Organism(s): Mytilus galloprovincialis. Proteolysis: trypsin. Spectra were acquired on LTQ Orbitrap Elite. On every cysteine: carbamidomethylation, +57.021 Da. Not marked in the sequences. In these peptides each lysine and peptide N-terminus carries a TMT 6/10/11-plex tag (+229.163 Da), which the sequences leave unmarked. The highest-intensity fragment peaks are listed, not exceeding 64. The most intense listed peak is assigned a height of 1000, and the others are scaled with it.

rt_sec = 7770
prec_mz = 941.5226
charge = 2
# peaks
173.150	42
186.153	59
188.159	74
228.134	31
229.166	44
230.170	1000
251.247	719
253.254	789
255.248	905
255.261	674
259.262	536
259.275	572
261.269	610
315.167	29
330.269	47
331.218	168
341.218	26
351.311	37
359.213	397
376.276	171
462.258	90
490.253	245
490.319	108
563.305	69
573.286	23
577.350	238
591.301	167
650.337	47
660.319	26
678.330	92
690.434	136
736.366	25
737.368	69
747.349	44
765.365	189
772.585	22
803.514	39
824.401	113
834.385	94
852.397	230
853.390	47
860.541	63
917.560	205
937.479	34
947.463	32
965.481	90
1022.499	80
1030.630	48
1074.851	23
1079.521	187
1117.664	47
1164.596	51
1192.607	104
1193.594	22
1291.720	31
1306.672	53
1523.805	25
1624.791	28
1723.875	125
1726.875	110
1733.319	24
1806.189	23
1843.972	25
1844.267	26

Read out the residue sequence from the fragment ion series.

The 2+ precursor ion, m/z 941.5226, has neutral mass 1881.031 Da.

y fragments, read from the C-terminus, starting with one water and one proton (19.018):
y1 376.276: +357.258 = K(+229.16)
y2 490.319: +114.043 = N
y3 577.350: +87.031 = S
y4 690.434: +113.084 = L/I
y5 803.514: +113.080 = L/I
y6 860.541: +57.027 = G
y7 917.560: +57.019 = G
Gap between the last y ion and the whole peptide (MH+): 964.48 = a gap (residues unknown)

We read the b series from the N-terminus, starting from a proton (1.007):
b1 359.213: +358.206 = E with the terminal +229.16
b2 490.253: +131.040 = M
b3 591.301: +101.048 = T
b4 678.330: +87.029 = S
b5 765.365: +87.035 = S
b6 852.397: +87.032 = S
b7 965.481: +113.084 = L/I
b8 1022.499: +57.018 = G
b9 1079.521: +57.022 = G
b10 1192.607: +113.086 = L/I

The sequence assigned to this spectrum is EMTSSSIGGLLSNK, and its computed mass is 1881.028 Da. The steps do not tell L from I, so the letters chosen there are not shown by the ladders.

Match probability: 0.99
Annotated peaks: internal IGG (228.134); cleaved tag (230.170); internal LSN (315.167); a1 (331.218); internal IGGL (341.218); b1 (359.213); y1 (376.276); a2 (462.258); b2 (490.253); y2 (490.319); a3 (563.305); b3-H2O (573.286); y3 (577.350); b3 (591.301); a4 (650.337); b4-H2O (660.319); b4 (678.330); y4 (690.434); a5 (737.368); b5-H2O (747.349); b5 (765.365); y5 (803.514); a6 (824.401); b6-H2O (834.385); b6 (852.397); y6 (860.541); y7 (917.560); b7-H2O (947.463); b7 (965.481); b8 (1022.499); b9 (1079.521); b10 (1192.607)